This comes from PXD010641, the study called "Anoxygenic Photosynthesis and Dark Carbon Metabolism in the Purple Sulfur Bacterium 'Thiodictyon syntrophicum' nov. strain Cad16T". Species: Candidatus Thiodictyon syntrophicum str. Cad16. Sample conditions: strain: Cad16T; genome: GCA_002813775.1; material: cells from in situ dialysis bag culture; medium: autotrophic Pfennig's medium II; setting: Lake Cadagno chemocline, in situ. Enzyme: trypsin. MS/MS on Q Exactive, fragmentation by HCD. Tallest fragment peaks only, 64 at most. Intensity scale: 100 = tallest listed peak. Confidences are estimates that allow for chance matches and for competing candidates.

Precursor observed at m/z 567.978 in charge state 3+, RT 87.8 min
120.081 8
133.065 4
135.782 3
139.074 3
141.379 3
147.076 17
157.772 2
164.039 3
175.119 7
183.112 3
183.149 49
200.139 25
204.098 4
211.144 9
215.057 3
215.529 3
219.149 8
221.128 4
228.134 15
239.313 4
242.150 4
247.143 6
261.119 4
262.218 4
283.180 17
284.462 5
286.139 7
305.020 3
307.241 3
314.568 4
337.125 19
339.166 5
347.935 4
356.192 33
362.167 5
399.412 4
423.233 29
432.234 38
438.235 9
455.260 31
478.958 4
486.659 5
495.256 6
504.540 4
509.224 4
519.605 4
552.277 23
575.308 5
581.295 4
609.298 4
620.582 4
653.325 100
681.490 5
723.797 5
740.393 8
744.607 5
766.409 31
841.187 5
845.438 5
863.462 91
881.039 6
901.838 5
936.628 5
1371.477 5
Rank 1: NLQVLGDVPITEFTR
Conf.: 99%
Other contenders: none in contention
Formula: C76H124N20O24; Calculated monoisotopic mass: 1700.9097 Da; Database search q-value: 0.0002; Source protein: Photosynthetic reaction center cytochrome c subunit (THSYN_31135, A0A2K8UIL7); Residues: 82-96; Taxon: Candidatus Thiodictyon; Neutral mass: 1700.912 Da
Interpreted peaks: [(120.081, "immonium F"), (175.119, "y(1)"), (183.149, "int(PI-CO)"), (200.139, "a(2)"), (211.144, "int(PI)"), (228.134, "b(2)"), (242.150, "int(LQ)"), (286.139, "int(LGD)"), (339.166, "b(3)-NH3"), (356.192, "b(3)"), (423.233, "y(3)"), (432.234, "y(7)++"), (438.235, "b(4)-NH3"), (455.260, "b(4)"), (552.277, "y(4)"), (653.325, "y(5)"), (740.393, "b(7)"), (766.409, "y(6)"), (863.462, "y(7)")]